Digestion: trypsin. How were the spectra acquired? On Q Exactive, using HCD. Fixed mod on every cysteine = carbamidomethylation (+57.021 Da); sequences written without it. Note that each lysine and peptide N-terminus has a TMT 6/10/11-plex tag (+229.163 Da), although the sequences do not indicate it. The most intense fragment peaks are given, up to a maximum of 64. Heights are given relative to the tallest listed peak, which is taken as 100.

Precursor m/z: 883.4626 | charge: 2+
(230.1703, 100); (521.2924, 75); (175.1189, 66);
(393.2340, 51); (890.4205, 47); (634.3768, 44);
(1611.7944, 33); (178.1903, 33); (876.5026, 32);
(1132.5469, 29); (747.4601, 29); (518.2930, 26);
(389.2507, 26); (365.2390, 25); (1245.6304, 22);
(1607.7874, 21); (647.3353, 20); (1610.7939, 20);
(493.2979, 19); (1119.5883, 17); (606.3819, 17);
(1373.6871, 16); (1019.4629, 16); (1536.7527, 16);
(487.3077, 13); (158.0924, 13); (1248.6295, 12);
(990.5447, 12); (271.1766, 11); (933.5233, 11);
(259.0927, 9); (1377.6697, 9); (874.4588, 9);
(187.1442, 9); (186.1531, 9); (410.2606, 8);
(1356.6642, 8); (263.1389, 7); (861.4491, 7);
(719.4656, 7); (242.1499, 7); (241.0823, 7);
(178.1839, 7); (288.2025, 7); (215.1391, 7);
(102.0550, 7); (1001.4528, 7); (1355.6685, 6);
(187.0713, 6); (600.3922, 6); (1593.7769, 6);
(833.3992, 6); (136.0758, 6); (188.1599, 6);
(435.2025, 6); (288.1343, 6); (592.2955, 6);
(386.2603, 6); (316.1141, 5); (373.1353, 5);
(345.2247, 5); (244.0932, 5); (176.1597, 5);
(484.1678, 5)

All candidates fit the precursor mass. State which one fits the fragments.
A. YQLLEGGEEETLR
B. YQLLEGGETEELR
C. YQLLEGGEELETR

YQLLEGGEEETLR, candidate A.

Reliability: near certain
Identified fragments: 175.1189 = y1, 288.2025 = y2, 389.2507 = y3, 518.2930 = y4, 647.3353 = y5, 833.3992 = y7, 890.4205 = y8, 1019.4629 = y9, 1132.5469 = y10, 1245.6304 = y11, 1373.6871 = y12, 393.2340 = b1, 521.2924 = b2, 634.3768 = b3, 747.4601 = b4, 876.5026 = b5, 933.5233 = b6, 990.5447 = b7, 1119.5883 = b8, 1248.6295 = b9, 1377.6697 = b10, 158.0924 = y1-NH3, 271.1766 = y2-NH3, 1001.4528 = y9-H2O, 1355.6685 = y12-H2O, 1356.6642 = y12-NH3, 365.2390 = a1, 493.2979 = a2, 606.3819 = a3, 719.4656 = a4, 874.4588 = parent-H2O++, 187.0713 = EG internal, 187.1442 = TL-CO internal, 215.1391 = TL internal, 241.0823 = EE-H2O internal, 242.1499 = QL internal, 244.0932 = EGG internal, 259.0927 = EE internal, 316.1141 = GEE internal, 373.1353 = EGGE internal, 102.0550 = Imm-E, 136.0758 = Imm-Y, 230.1703 = cleaved tag